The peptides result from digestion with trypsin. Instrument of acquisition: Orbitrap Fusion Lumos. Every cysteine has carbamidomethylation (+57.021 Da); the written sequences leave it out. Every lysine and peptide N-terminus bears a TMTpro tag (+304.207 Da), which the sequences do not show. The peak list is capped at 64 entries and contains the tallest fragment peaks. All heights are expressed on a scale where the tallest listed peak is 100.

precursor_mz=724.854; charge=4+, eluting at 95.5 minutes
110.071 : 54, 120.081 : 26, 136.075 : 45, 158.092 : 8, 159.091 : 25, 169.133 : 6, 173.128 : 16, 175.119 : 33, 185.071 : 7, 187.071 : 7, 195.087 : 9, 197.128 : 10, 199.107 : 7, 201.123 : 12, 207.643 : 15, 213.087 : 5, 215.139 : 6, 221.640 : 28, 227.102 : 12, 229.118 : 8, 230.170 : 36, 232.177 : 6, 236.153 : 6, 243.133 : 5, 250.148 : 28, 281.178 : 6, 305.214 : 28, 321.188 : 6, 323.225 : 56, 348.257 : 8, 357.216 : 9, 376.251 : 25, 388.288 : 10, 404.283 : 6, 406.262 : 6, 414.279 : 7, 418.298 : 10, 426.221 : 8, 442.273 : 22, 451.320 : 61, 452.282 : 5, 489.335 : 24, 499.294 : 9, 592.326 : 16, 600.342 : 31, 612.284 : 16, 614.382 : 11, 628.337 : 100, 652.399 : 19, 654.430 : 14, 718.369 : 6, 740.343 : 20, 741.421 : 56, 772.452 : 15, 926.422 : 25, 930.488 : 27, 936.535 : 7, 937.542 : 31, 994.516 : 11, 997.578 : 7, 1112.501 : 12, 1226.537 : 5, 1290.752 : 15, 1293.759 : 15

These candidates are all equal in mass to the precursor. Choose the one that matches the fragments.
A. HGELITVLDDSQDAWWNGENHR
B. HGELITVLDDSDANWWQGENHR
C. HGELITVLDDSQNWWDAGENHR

B - HGELITVLDDSDANWWQGENHR. Matched fragment ions of the b and y series: 9 for A, 13 for B and 9 for C.

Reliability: high, 99%
Fragment matches:
- 110.071: H immonium
- 158.092: y1-NH3
- 159.091: W immonium
- 173.128: int. TV-CO
- 175.119: y1
- 187.071: int. GE
- 197.128: int. IT-H2O
- 201.123: int. TV
- 215.139: int. IT
- 221.640: b1 2+
- 229.118: int. LD
- 243.133: int. EL
- 250.148: b2 2+
- 305.214: cleaved tag
- 414.279: a1
- 426.221: y3
- 442.273: b1
- 499.294: b2
- 600.342: a3
- 612.284: y5
- 628.337: b3
- 740.343: y6
- 741.421: b4
- 926.422: y7
- 937.542: b6-H2O
- 1112.501: y8
- 1226.537: y9